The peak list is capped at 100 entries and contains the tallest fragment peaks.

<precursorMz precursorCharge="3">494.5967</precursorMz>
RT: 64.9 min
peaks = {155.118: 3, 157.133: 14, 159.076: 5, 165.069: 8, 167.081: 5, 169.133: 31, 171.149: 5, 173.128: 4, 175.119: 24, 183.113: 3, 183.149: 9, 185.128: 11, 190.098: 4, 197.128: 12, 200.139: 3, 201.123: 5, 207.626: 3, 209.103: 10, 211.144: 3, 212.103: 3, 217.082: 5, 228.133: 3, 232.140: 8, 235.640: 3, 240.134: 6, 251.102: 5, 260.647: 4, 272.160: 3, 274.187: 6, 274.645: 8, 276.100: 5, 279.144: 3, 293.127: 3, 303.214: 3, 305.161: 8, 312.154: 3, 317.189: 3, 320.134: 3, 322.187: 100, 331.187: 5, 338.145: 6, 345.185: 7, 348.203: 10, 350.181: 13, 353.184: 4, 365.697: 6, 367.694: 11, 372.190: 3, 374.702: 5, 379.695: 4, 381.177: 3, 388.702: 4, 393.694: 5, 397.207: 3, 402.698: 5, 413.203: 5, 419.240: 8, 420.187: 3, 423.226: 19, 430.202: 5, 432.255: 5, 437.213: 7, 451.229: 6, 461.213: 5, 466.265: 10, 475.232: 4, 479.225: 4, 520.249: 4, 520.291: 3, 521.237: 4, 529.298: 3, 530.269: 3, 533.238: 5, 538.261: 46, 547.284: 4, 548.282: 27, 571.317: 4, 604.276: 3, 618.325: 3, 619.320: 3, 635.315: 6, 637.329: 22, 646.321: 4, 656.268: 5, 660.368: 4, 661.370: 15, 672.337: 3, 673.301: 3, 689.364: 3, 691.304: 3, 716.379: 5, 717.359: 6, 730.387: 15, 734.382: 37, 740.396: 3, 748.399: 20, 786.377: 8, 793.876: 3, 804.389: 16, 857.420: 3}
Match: PIHAELSPVTDFR
Confidence: 99%
Modifications: none | Elemental formula: C67H104N18O20 | Precursor error: +0.6 ppm | Explained intensity: 66% | Bonds covered: 11 of 12 | Protein: Splicing factor U2AF 35 kDa subunit (U2AF1, Q01081) | Residues: 139-151 | Termini: one end was not made by the enzyme | Order not fixed by the main ion series: P1-I2
Interpreted peaks: y1 +R 175.119; y2 +F 322.187; y3 +D 437.213; y4 +T 538.261; y5 +V 637.329; y6 +P 734.382; y6++ 367.694; b2 +PI 211.144; b3 +H 348.203; b4 +A 419.240; b5 +E 548.282; b5++ 274.645; b6 +L 661.370; b6++ 331.187; b7 +S 748.399; b7++ 374.702; b8++ +P 423.226; y2-NH3 305.161; y3-NH3 420.187; y4-H2O 520.249; y4-NH3 521.237; y5-H2O 619.320; y6-NH3 717.359; y7-NH3 804.389; y7-NH3++ 402.698; b5-H2O 530.269; b7-H2O 730.387; b7-H2O++ 365.697; a2 183.149; a5 520.291; internal-PV-CO 169.133; internal-LS-CO 173.128; internal-LS-H2O 183.113; internal-PV 197.128; internal-LS 201.123; internal-HA 209.103; internal-TD 217.082; internal-HAE-H2O 320.134; internal-HAE 338.145; internal-PVTD 413.203; internal-IHAE 451.229

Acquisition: Species listed for the study: Homo sapiens and Doryteuthis pealeii. Multi-protease digestion for abundance proteomics, phosphopeptide enrichment, and solvent-shift protein stability assays; LC-MS/MS on an Orbitrap Exploris 480. The proteins were cleaved with trypsin. The peptide ions were fragmented by HCD; the mass spectrometer was Orbitrap Exploris 480.